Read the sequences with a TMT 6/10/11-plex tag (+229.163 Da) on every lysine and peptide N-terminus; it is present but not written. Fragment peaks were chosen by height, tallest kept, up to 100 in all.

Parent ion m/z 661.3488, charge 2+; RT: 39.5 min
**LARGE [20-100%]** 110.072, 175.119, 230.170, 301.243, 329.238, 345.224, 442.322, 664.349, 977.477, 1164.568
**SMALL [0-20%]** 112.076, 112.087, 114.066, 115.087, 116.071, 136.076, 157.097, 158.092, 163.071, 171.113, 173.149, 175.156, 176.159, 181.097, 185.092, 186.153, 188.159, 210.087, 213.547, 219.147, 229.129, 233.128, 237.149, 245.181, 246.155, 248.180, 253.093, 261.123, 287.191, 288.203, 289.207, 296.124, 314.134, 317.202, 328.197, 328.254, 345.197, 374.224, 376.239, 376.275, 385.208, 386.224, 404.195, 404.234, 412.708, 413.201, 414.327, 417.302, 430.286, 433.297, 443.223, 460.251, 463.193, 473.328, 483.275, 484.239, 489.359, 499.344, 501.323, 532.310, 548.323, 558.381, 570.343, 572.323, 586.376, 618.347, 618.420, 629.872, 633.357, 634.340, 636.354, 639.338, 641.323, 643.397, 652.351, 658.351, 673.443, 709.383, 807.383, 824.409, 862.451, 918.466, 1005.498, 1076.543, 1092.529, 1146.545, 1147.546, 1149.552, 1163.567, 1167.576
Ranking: {"SSPYPTDVAR": "99%"}
Mods: only the fixed ones
Mass error: -3.5 ppm
Bonds covered: 7 of 9
Precursor neutral mass: 1320.683 Da
Explained peaks:
y1 +R 175.119
y2 +A 246.155
y3 +V 345.224
y4 +D 460.251
y6 +PT 658.351
y8 +PY 918.466
y9 +S 1005.498
b1 +S 317.202
b2 +S 404.234
b4 +PY 664.349
b6 +PT 862.451
b7 +D 977.477
b8 +V 1076.543
y1-NH3 158.092
y2-NH3 229.129
y3-NH3 328.197
y4-NH3 443.223
y6-NH3 641.323
b2-H2O 386.224
b3-H2O 483.275
a1 289.207
a2 376.239
a4 636.354
parent-H2O²⁺ 652.351
int PTD-H2O 296.124
int PTD 314.134
int PTDV 413.201
int PTDVA 484.239
Imm-R-NH3 112.087
Imm-Y 136.076
tag ion 230.170

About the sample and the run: Taxonomy: Equus caballus. Sample details: strain: Warmblood; material: gluteus medius muscle; mixed groups: myofibrillar myopathy and control horses in one TMT10 set; extract: RIPA buffer protein extract, tryptic peptides. Peptides were generated by digestion with trypsin. Analysis was carried out on Q Exactive HF.